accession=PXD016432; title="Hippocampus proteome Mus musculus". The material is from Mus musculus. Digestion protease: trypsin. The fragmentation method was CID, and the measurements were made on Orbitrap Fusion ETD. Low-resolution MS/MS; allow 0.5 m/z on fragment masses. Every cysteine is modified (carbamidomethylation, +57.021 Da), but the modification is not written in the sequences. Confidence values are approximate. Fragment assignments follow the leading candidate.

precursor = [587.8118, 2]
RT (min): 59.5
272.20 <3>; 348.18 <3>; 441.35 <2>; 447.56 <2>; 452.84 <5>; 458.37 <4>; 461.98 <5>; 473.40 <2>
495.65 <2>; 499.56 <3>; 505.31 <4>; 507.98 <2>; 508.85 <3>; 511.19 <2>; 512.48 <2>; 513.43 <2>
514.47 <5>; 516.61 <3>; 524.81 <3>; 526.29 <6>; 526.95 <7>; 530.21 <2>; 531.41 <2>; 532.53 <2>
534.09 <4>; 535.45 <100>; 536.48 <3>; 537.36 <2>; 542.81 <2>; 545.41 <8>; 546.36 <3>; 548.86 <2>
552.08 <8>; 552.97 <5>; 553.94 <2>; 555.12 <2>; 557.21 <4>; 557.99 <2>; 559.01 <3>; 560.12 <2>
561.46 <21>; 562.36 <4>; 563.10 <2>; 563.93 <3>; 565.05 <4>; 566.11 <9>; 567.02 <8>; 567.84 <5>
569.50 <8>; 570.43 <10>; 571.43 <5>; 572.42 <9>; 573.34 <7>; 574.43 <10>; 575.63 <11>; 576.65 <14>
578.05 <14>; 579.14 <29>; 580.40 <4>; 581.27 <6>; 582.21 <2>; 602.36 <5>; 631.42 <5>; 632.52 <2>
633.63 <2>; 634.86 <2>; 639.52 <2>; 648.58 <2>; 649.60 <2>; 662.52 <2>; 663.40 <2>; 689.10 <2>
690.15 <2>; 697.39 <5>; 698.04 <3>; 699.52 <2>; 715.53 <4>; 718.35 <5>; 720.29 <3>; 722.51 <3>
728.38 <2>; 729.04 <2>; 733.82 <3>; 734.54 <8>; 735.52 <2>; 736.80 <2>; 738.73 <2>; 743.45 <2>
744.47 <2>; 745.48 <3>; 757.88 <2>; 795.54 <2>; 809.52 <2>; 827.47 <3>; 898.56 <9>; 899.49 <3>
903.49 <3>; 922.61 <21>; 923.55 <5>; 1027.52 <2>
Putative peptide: unassigned